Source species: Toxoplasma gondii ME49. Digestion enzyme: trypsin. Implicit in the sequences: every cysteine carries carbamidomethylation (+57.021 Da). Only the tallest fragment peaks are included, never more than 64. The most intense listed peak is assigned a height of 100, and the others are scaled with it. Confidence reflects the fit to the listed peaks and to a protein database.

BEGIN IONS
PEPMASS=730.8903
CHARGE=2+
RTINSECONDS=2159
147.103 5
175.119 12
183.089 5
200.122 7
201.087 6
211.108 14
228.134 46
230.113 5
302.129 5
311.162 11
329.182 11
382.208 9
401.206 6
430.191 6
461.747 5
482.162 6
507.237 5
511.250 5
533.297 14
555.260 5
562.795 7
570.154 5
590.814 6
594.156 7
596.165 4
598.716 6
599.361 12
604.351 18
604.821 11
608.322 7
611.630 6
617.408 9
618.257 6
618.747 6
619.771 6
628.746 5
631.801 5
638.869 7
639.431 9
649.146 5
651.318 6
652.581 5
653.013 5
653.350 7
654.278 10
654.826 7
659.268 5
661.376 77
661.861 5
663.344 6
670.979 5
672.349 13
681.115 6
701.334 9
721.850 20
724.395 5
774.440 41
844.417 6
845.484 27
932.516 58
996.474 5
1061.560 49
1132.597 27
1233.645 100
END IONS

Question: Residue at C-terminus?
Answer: R, arginine.

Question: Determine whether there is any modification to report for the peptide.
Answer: Negative.

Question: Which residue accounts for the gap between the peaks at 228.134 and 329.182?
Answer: Peak-to-peak difference 101.048; matches threonine (T), residue mass 101.048.

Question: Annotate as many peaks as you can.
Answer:
175.119 → y1 +R
774.440 → y8
845.484 → y9 +A
932.516 → y10 +S
1061.560 → y11 +E
1132.597 → y12 +A
1233.645 → y13 +T
228.134 → b2 +VQ
329.182 → b3 +T
608.322 → y13-H2O++
672.349 → y14-H2O++
211.108 → b2-NH3
382.208 → b4-H2O
511.250 → b5-H2O
201.087 → AE internal
230.113 → QT internal
401.206 → ESAL internal
430.191 → QTAE internal

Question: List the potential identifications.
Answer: VQTAESALGASSALR 99%

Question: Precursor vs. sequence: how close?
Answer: The deviation from the calculated m/z of 730.8888 is +2.0 ppm.

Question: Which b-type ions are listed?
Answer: b2 and b3.

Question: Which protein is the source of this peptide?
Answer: Uncharacterized protein (TGME49_209500, S8GKG9), residues 129 to 143.

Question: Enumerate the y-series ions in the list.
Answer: y1, y8, y9, y10, y11, y12 and y13.